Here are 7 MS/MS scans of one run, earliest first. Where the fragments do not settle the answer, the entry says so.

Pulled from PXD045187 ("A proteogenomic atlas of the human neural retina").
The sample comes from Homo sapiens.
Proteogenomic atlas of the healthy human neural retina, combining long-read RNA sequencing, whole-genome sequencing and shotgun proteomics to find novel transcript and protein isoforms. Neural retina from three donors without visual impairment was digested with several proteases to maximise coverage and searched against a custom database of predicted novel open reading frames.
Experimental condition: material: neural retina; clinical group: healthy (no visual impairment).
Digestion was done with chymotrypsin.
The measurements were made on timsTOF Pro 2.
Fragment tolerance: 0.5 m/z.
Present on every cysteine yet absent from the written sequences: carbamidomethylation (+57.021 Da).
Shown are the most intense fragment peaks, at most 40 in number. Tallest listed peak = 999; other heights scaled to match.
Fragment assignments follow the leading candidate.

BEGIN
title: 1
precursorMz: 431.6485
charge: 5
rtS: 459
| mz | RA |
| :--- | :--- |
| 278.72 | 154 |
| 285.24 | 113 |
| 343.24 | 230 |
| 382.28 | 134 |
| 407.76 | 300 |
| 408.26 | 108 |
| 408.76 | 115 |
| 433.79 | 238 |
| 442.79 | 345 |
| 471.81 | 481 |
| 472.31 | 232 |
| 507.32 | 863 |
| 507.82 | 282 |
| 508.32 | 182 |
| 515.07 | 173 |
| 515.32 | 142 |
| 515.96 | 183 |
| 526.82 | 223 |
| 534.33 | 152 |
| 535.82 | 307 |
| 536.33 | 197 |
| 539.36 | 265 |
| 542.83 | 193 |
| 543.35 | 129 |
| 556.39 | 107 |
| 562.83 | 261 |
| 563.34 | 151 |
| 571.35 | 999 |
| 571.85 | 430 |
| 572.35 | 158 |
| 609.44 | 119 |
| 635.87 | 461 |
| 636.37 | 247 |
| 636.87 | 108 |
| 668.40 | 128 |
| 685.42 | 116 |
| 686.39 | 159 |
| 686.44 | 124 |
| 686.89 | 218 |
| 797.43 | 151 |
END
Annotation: y(13)(3+) at 571.35, b(8)(2+) at 471.81, b(5) at 571.85, b(4) at 442.79, b(7)(2+) or y(6)(2+) at 407.76, y(5) at 686.89
Best match: QKEGELEKIKRKRHLDF - probable
Matched intensity: 29%

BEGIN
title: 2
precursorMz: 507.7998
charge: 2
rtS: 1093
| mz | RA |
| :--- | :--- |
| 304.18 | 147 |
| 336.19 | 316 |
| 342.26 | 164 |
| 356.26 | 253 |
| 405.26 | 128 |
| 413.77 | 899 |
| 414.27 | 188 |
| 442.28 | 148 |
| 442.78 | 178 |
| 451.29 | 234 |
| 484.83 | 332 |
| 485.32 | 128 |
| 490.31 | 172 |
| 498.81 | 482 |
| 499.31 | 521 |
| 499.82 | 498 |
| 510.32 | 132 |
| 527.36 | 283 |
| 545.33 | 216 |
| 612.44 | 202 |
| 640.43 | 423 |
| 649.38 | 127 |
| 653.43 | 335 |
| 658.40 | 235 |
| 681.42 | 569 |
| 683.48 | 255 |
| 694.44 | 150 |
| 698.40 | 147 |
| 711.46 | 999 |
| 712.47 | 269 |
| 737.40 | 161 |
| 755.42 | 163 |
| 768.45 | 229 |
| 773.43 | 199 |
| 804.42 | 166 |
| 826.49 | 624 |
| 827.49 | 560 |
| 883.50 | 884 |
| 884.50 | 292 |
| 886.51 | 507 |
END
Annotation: b(6) at 711.46, b(7)(2+) at 413.77, b(8) at 883.50, b(7) at 826.49, y(8) at 886.51, parent-H2O(2+) at 498.81, b(5) at 640.43, b(8) iso1 at 884.50, b(4) at 527.36, b(6) iso1 at 712.47, a(6) at 683.48, b(6)(2+) at 356.26, a(5) at 612.44, y(7) at 773.43, y(7)-H2O at 755.42, b(6)-NH3 at 694.44, b(8)(2+) at 442.28, y(3) at 304.18, b(4)-NH3 at 510.32
Best match: KIREIADGL - confident
Matched intensity: 57%
Source protein: Translationally-controlled tumor protein (TPT1, P13693)

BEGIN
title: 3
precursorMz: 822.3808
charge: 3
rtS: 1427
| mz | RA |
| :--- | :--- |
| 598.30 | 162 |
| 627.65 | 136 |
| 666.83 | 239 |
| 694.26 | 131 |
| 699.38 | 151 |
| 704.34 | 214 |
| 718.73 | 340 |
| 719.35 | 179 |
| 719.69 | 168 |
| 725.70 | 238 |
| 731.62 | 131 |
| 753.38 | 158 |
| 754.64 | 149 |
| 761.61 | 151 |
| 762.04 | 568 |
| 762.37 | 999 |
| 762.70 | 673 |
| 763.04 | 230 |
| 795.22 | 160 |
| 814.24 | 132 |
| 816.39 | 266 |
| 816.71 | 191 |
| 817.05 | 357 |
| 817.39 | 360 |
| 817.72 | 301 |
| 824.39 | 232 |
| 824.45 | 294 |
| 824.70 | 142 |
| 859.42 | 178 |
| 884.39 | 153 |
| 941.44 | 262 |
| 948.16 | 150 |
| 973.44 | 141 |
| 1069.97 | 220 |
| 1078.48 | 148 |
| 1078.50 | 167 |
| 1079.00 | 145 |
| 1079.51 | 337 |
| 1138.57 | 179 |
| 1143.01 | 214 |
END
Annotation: b(19)(3+) at 762.37, parent-H2O(3+) at 816.39, y(14)(2+) at 941.44, b(12)(2+) at 666.83, y(10)(2+) at 704.34, b(19)(2+) at 1143.01, b(18)(2+) at 1078.50, b(11)(2+) at 598.30, y(13)(2+) at 884.39, b(7) at 699.38
Best match: VGGIKEDTEEHHLRDYFEQY - probable
Matched intensity: 29%

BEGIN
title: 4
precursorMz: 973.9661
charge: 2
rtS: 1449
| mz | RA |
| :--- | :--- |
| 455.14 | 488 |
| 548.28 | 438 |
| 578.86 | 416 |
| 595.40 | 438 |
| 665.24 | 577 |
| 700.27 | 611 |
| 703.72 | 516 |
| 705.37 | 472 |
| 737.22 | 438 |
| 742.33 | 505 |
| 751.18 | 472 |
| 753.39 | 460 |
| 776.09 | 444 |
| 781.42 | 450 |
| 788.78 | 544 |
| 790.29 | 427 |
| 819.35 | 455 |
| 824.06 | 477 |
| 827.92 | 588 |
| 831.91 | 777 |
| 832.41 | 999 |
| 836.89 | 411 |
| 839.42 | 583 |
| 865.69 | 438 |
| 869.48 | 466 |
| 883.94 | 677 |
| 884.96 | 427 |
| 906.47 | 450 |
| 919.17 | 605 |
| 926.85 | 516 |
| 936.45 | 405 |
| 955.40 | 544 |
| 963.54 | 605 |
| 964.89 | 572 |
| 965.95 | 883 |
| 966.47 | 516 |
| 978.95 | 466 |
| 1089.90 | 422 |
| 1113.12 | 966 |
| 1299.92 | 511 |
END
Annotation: no ion series assigned
Best match: no confident match

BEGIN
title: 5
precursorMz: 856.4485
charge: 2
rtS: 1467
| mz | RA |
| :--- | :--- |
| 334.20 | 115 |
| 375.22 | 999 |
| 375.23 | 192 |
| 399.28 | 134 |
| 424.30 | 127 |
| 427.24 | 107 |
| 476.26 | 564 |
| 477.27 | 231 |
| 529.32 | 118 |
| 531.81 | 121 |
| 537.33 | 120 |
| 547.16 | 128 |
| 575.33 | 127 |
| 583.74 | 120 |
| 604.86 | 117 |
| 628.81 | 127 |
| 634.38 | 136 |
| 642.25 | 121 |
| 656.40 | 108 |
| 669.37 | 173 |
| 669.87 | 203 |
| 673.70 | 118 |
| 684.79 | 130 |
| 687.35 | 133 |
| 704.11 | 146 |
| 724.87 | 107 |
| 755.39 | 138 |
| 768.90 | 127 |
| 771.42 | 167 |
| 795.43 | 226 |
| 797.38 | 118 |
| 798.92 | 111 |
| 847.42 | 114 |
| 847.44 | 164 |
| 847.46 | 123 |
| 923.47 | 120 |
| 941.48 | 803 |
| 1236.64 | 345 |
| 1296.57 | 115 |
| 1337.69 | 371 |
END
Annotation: y(4) at 375.22, b(9) at 941.48, y(5) at 476.26, b(13) at 1337.69, b(12) at 1236.64, y(5) iso1 at 477.27, b(13)(2+) at 669.37, y(8) at 771.42, parent-H2O(2+) at 847.44, b(7) at 755.39, y(6) at 575.33, b(9)-H2O at 923.47, y(7)-H2O at 656.40
Best match: AMKPPETSVPVVTPTAS - probable
Matched intensity: 55%

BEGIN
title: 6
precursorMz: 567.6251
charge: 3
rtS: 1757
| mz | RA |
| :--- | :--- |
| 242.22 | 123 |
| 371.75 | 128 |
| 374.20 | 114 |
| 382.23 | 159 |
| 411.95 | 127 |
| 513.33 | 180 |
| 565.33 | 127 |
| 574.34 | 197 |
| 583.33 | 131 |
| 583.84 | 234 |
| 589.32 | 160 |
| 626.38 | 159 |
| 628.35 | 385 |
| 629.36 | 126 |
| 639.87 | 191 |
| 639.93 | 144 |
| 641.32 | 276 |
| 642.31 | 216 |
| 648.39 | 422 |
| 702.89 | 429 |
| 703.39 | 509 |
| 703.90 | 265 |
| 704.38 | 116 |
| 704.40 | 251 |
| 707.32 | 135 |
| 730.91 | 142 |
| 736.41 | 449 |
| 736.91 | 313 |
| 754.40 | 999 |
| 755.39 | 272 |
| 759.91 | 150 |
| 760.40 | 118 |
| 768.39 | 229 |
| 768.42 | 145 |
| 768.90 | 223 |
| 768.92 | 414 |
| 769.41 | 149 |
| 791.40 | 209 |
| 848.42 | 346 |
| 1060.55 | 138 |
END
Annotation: y(6) at 754.40, y(6)-H2O at 736.41, b(13)(2+) at 702.89, b(6) at 628.35, b(8) at 848.42, y(5) at 641.32, y(6) iso1 at 755.39, b(14)(2+) at 768.39, b(7) at 791.40, b(5) at 513.33, b(10) at 1060.55, b(6) iso1 at 629.36, b(2) at 242.22
Best match: LKAAEDYGVIKTDMF - confident
Matched intensity: 43%
Source protein: Transgelin (TAGLN, Q01995)

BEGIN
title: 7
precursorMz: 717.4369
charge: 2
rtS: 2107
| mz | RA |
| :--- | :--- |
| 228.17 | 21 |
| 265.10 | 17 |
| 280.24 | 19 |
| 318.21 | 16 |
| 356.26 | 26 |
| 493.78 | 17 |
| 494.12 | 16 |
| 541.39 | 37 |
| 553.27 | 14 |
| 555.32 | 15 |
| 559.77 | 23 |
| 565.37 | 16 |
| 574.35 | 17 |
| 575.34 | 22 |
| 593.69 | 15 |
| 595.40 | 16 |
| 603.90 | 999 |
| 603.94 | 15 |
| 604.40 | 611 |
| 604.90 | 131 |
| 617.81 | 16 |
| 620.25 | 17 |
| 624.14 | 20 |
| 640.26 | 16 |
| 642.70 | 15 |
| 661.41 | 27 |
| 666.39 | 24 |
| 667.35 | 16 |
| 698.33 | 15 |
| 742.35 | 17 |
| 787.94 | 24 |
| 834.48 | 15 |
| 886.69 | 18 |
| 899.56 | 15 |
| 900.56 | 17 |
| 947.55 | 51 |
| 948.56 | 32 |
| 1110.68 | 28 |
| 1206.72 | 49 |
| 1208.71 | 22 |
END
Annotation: y(12)(2+) at 603.90, y(12) at 1206.72, y(5) at 541.39, y(3)-NH3 at 356.26, b(6)-NH3 at 575.34, b(2) at 228.17
Best match: INPPIGTVTPALKL - probable
Matched intensity: 46%
Source protein: Polymerase delta-interacting protein 3 (POLDIP3, Q9BY77)